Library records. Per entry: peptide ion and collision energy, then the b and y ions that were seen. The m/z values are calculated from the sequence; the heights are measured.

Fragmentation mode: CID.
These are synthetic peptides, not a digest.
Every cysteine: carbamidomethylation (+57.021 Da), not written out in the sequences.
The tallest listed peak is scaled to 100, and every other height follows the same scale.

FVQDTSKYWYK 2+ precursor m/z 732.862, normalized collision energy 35
247.144 11 b2
310.176 22 y2
375.203 12 b3
394.211 1 y5++
437.727 2 y6++
485.237 1 b8++
488.250 23 y7++
490.230 11 b4
496.255 21 y3
545.764 4 y8++
578.277 3 b9++
591.277 17 b5
609.793 100 y9++
659.319 88 y4
659.327 88 y10++
678.309 7 b6
787.414 14 y5
806.404 8 b7
874.446 36 y6
969.468 21 b8
975.493 46 y7
1090.520 68 y8
1155.547 32 b9
1218.579 52 y9
1317.647 2 y10
1318.610 25 b10

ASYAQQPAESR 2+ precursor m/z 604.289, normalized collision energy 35
175.119 1 y1
262.151 11 y2
322.140 5 b3
391.194 5 y3
393.177 12 b4
408.204 5 y7++
462.231 3 y4
521.235 18 b5
525.254 33 y9++
559.283 100 y5
568.770 7 y10++
649.294 32 b6
687.342 39 y6
746.347 1 b7
815.401 27 y7
817.384 2 b8
886.438 16 y8
946.427 17 b9
1033.458 3 b10
1049.501 1 y9

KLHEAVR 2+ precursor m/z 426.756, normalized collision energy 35
175.119 26 y1
242.186 15 b2
274.187 3 y2
290.166 1 b5++
306.167 100 y5++
345.224 19 y3
362.709 60 y6++
379.245 9 b3
474.267 34 y4
508.288 7 b4
579.325 2 b5
611.326 95 y5
678.393 9 b6
724.410 44 y6

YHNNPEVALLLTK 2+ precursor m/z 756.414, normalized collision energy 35
248.160 3 y2
301.130 46 b2
361.245 7 y3
378.159 1 b6++
379.263 1 y7++
415.172 12 b3
427.693 1 b7++
463.212 1 b8++
474.329 7 y4
492.310 1 y9++
519.754 5 b9++
529.215 27 b4
576.296 5 b10++
587.413 6 y5
606.353 1 y11++
626.268 4 b5
632.838 2 b11++
658.450 13 y6
674.883 36 y12++
683.362 4 b12++
757.518 1 y7
854.379 8 b7
886.561 3 y8
925.416 7 b8
983.614 76 y9
1038.500 10 b9
1097.656 38 y10
1151.584 13 b10
1211.699 100 y11
1264.668 13 b11
1348.758 1 y12
1365.716 4 b12

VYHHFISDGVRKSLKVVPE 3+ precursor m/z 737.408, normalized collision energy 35
245.113 15 y2
263.139 1 b2
269.132 1 b4++
286.176 1 y5++
344.182 2 y3
399.208 1 b6++
400.198 6 b3
443.250 1 y4
500.238 1 b8++
528.332 1 y9++
537.257 3 b4
571.345 1 y5
577.866 1 y10++
578.283 1 b10++
606.377 24 y11++
656.333 20 b11++
663.891 10 y12++
684.325 6 b5
684.429 6 y6
707.407 6 y13++
720.381 6 b12++
763.897 6 b13++
763.949 6 y14++
771.461 2 y7
797.409 5 b6
820.439 1 b14++
837.483 10 y15++
884.441 10 b7
884.486 10 b15++
899.556 2 y8
906.012 26 y16++
934.021 14 b16++
974.542 19 y17++
983.555 100 b17++
999.468 14 b8
1032.081 9 b18++
1055.657 1 y9
1056.490 2 b9
1154.726 1 y10
1155.558 1 b10
1211.747 1 y11
1311.659 1 b11
1326.774 1 y12
1413.806 1 y13
1439.754 1 b12
1526.786 1 b13
1526.890 1 y14

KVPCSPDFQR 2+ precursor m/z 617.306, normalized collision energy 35
175.119 1 y1
228.171 3 b2
303.178 1 y2
325.223 1 b3
375.182 1 y6++
450.246 7 y3
455.198 1 y7++
466.221 1 b8++
485.254 1 b4
503.724 100 y8++
530.250 1 b9++
553.258 18 y9++
565.273 1 y4
572.286 3 b5
662.326 4 y5
669.339 1 b6
749.358 7 y6
784.366 5 b7
909.388 3 y7
931.434 1 b8
1006.441 38 y8
1059.493 2 b9
1105.510 4 y9

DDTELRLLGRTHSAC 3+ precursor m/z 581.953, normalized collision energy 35
179.048 15 y1
231.061 4 b2
250.086 5 y2
288.116 1 y5++
332.109 1 b3
337.118 3 y3
365.672 1 b6++
366.166 1 y6++
394.677 1 y7++
422.214 2 b7++
451.219 1 y8++
461.151 3 b4
474.177 2 y4
478.756 2 b8++
507.761 9 y9++
574.235 1 b5
575.224 1 y5
585.812 2 y10++
635.841 2 b11++
642.354 11 y11++
704.371 24 b12++
706.875 10 y12++
730.337 4 b6
731.325 2 y6
747.887 33 b13++
757.399 28 y13++
783.405 100 b14++
788.347 9 y7
814.912 3 y14++
843.421 4 b7
901.431 1 y8
956.505 1 b8
1013.526 1 b9
1014.515 1 y9
1169.627 1 b10
1170.616 1 y10
1270.675 1 b11

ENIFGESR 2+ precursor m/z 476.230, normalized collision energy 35
175.119 1 y1
244.093 4 b2
262.151 19 y2
298.145 1 y5++
354.687 5 y6++
357.177 5 b3
391.194 5 y3
448.215 100 y4
504.245 2 b4
561.267 1 b5
595.283 37 y5
690.309 2 b6
708.367 6 y6
777.341 1 b7
822.410 1 y7

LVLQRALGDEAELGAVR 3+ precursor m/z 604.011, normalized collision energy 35
173.116 1 y3++
175.119 1 y1
213.160 5 b2
258.169 1 y5++
274.187 5 y2
305.705 1 b5++
322.690 1 y6++
326.244 2 b3
341.224 2 b6++
345.224 9 y3
358.208 1 y7++
397.766 7 b7++
402.246 80 y4
422.730 1 y8++
426.277 1 b8++
454.302 1 b4
480.243 2 y9++
483.790 9 b9++
508.754 6 y10++
515.330 35 y5
548.311 24 b10++
565.296 5 y11++
583.830 31 b11++
610.404 2 b5
644.373 29 y6
648.351 84 b12++
678.865 6 y13++
681.441 7 b6
704.893 75 b13++
715.410 18 y7
733.404 16 b14++
742.894 14 y14++
768.923 12 b15++
794.525 12 b7
799.436 100 y15++
818.457 9 b16++
844.452 5 y8
848.971 6 y16++
851.546 3 b8
959.479 2 y9
966.573 4 b9
1016.501 13 y10
1095.616 2 b10
1129.585 1 y11
1166.653 2 b11
1295.695 4 b12

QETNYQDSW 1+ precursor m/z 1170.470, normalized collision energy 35
359.156 5 b3
407.156 12 y3
473.199 10 b4
535.215 35 y4
636.262 62 b5
698.278 65 y5
764.321 42 b6
812.321 43 y6
879.348 87 b7
913.369 100 y7
966.380 90 b8
1042.411 1 y8

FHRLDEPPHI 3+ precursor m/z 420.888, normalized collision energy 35
132.102 6 y1
135.084 1 y2++
143.071 1 b2++
221.121 5 b3++
232.137 7 y4++
269.161 9 y2
277.664 3 b4++
285.135 26 b2
335.177 90 b5++
354.172 8 y6++
366.214 12 y3
399.698 50 b6++
410.714 4 y7++
441.236 4 b3
448.225 33 b7++
463.266 32 y4
488.764 83 y8++
496.751 51 b8++
554.320 4 b4
557.294 100 y9++
565.281 50 b9++
592.309 15 y5
669.347 7 b5
707.336 5 y6
798.389 8 b6
820.420 2 y7
895.442 2 b7
976.521 1 y8
992.495 1 b8

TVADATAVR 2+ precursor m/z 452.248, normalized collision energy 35
175.119 2 y1
201.123 32 b2
259.158 1 y5++
272.160 5 b3
274.187 2 y2
345.224 4 y3
352.190 1 y7++
387.187 4 b4
446.272 6 y4
458.225 1 b5
517.309 7 y5
559.272 2 b6
630.309 1 b7
632.336 11 y6
703.373 100 y7
729.378 1 b8
802.442 1 y8

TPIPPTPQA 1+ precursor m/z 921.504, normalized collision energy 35
312.192 1 b3
315.166 4 y3
409.245 1 b4
416.214 1 y4
506.297 1 b5
513.267 2 y5
607.345 7 b6
610.320 100 y6
704.398 1 b7
723.404 7 y7
820.456 1 y8
832.456 6 b8

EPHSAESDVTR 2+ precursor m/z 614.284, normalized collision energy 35
175.119 1 y1
227.103 1 b2
276.167 1 y2
326.140 1 b6++
364.162 1 b3
375.235 3 y3
389.190 1 y7++
427.170 1 b8++
451.194 1 b4
476.704 1 b9++
490.262 1 y4
501.236 100 y9++
527.228 1 b10++
549.762 18 y10++
577.294 3 y5
651.273 1 b6
706.337 2 y6
738.305 1 b7
777.374 3 y7
853.332 1 b8
864.406 4 y8
952.401 1 b9
1001.465 1 y9
1053.448 1 b10
1098.517 1 y10